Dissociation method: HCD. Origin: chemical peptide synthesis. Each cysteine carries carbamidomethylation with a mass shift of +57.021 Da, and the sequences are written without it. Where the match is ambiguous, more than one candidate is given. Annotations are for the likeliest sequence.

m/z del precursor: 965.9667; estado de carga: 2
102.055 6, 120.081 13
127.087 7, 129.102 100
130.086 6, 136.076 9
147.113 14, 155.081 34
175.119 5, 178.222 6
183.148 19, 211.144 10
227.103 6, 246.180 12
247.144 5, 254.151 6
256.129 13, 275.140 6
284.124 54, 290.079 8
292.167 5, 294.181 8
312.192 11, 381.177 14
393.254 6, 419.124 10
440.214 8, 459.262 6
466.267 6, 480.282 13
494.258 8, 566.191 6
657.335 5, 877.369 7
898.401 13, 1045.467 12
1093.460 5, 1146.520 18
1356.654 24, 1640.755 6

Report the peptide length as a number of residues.
The peptide is 16 residues long.

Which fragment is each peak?
  102.055 Imm-E
  120.081 Imm-F
  129.102 y1-H2O
  130.086 y1-NH3
  136.076 Imm-Y
  147.113 y1
  246.180 y2
  275.140 b2-NH3
  284.124 int PGE
  292.167 b2
  294.181 int PIT-H2O
  312.192 int PIT
  381.177 int PGEP
  393.254 y3
  419.124 int CEE
  459.262 int PITF
  480.282 y4
  494.258 int PGEPI
  566.191 int FCEE
  898.401 y7
  1045.467 y8
  1146.520 y9
  1356.654 y11

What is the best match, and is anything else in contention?
1. YKPGEPITFCEESFVK - 99%

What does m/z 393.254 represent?
Ion y3 is the peak at m/z 393.254: the last 3 residues (FVK), charge 1+.

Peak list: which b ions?
b2.